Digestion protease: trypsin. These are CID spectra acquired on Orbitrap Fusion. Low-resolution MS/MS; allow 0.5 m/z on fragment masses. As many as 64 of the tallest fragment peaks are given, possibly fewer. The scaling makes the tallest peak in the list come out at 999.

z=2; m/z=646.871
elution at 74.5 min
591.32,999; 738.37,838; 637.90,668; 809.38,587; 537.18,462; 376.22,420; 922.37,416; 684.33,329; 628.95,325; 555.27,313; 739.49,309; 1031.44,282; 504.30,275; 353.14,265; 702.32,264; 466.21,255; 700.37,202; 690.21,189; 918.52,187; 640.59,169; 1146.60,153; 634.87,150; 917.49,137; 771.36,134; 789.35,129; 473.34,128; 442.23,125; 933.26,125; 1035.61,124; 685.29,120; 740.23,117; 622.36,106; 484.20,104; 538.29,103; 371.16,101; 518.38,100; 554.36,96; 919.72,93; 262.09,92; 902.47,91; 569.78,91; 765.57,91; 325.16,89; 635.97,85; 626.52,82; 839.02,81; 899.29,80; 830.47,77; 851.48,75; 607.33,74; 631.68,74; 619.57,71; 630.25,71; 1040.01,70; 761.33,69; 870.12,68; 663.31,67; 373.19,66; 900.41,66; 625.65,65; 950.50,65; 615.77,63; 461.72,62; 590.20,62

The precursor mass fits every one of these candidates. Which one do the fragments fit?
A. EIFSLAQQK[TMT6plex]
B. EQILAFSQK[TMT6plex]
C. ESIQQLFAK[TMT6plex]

Final answer: B, EQILAFSQK[TMT6plex].

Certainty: 99%
Identified fragments:
b3-H2O	353.14
b3	371.16
y1	376.22
y6++	461.72
b4-H2O	466.21
b4	484.20
y2	504.30
y7++	518.38
b5-H2O	537.18
b5-H2O isotope	538.29
b5	555.27
y3	591.32
p-H2O++	637.90
b6-H2O	684.33
b6	702.32
y4	738.37
y4 isotope	739.49
a7	761.33
b7-H2O	771.36
b7	789.35
y5	809.38
b8-H2O	899.29
b8	917.49
y6	922.37
y7	1035.61
y8-NH3	1146.60